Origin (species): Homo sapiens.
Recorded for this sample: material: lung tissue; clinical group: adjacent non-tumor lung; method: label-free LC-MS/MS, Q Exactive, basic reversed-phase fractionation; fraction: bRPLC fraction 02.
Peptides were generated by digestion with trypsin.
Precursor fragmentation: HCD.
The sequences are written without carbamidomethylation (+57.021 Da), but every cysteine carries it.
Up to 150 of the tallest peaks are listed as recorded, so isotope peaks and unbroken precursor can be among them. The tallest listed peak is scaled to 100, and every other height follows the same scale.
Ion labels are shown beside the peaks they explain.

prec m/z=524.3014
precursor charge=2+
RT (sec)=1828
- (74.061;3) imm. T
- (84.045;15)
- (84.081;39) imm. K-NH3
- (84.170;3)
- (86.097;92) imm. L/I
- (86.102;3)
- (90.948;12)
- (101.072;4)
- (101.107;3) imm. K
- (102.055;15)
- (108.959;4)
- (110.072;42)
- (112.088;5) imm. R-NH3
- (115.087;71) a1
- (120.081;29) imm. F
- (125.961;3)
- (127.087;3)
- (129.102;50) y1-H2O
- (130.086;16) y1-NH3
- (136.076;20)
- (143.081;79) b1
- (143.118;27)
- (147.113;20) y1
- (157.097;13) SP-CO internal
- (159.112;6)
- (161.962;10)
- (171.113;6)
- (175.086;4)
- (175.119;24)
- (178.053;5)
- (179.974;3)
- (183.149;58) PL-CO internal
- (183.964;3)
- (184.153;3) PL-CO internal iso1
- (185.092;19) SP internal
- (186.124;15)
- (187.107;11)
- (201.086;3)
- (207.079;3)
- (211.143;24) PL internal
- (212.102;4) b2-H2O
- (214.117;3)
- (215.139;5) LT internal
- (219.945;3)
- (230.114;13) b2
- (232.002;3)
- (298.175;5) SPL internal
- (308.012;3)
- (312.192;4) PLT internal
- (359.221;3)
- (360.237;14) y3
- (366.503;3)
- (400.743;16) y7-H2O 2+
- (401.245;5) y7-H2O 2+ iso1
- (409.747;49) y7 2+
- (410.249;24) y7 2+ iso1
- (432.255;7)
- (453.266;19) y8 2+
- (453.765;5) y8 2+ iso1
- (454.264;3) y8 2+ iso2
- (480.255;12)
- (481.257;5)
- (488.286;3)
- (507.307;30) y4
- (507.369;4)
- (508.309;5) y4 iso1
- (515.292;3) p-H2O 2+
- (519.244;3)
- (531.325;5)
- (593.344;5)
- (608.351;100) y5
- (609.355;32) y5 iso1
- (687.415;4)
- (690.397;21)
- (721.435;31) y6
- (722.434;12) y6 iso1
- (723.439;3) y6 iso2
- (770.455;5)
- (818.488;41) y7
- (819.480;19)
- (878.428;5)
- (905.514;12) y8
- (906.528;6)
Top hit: [Carbamyl]-VSPLTFGRK, 0.99
Modified residues: carbamylation on the N-terminus
Mass error: +0.9 ppm
Share of listed intensity explained: 72%
Cleavages seen: 7 of 8
Measured neutral mass: 1046.588 Da
Order taken from the database: G7-R8